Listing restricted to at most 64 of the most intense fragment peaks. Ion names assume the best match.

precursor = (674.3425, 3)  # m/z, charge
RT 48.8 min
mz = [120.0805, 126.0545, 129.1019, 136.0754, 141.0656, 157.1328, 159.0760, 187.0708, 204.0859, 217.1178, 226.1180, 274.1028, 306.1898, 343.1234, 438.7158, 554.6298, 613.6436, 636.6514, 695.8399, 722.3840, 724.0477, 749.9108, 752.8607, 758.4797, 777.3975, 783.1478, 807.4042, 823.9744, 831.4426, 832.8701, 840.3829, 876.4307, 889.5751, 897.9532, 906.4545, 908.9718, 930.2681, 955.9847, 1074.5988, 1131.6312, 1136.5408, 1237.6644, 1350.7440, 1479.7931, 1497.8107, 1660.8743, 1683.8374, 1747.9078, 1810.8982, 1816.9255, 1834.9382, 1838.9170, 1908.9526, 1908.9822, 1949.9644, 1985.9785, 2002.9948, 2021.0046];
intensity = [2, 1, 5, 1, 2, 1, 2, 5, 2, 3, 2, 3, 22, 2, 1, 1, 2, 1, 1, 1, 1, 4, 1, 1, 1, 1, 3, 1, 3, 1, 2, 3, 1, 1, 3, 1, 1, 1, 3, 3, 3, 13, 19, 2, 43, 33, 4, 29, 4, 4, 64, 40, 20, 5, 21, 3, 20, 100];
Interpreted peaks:
1074.5988: y9
1237.6644: y10 +Y
1350.7440: y11 +L
1497.8107: y12 +F
1660.8743: y13 +Y
1747.9078: y14 +S
1834.9382: y15 +S
1949.9644: y16 +D
187.0708: b2 +AD
274.1028: b3 +S
1479.7931: y12-H2O
1816.9255: y15-H2O
908.9718: y15-H2O++
343.1234: b4-H2O
159.0760: a2
2021.0046: p
120.0805: imm F
136.0754: imm Y
Proposed peptide: ADSSYFLYSKLRVDRNS, almost certain
Mods: none | Chemical formula: C89H137N25O29 | Calculated mass: 2020.0014 Da | Share of listed intensity explained: 66% | Bonds covered: 8 of 16 | From protein: Ig-like domain-containing protein (A0A3Q1M3L6) | Residues: 308-324 | Observed mass: 2020.006 Da | Order not fixed by the main ion series: S9-S17

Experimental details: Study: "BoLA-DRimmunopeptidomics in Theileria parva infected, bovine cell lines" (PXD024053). The biological material was derived from Bos taurus. Was there a digestion step? No, the peptides were measured without protease treatment.